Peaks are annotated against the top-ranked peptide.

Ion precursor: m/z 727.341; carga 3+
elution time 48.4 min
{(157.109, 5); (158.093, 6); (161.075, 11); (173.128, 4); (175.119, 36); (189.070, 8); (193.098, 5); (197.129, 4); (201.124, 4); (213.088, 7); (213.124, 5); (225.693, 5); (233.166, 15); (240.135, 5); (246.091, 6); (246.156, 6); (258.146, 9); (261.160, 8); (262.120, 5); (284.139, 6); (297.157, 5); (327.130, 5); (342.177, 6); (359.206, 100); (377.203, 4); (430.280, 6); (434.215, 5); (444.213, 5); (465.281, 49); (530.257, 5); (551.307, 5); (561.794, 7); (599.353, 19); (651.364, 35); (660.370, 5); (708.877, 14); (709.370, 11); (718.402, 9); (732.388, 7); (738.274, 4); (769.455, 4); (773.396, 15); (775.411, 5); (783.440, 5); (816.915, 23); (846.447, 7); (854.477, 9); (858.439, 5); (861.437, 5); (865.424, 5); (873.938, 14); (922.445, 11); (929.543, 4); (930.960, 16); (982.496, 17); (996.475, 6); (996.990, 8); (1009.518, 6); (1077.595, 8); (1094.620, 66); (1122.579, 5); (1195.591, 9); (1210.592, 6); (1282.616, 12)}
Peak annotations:
  157.109 y1-H2O
  158.093 y1-NH3
  161.075 a2
  175.119 y1
  189.070 b2
  240.135 SLG-H2O internal
  246.156 y2
  258.146 SLG internal
  430.280 y4
  465.281 y8++
  551.307 y10++
  651.364 y12++
  660.370 y6
  708.877 y13++
  773.396 y14++
  816.915 y15++
  865.424 y16-NH3++
  873.938 y16++
  922.445 y17-NH3++
  930.960 y17++
  996.475 y18++
Ranked matches:
1. GMMNNSEDSLGDLRTELAAR | very strong, 99%
Modified residues: none
Calculated monoisotopic mass: 2178.9998 Da
Intensity explained: 39%
Cleavages seen: 13 of 19
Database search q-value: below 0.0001
Neutral mass: 2179.001 Da
Residues whose order the peaks leave open: G1-M2, S9-L10, G11-D12, L13-R14, T15-E16, L17-A18

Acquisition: Taxon: Streptomyces peucetius subsp. caesius. The digesting enzyme was trypsin. Fragmentation: HCD; instrument: Q Exactive HF.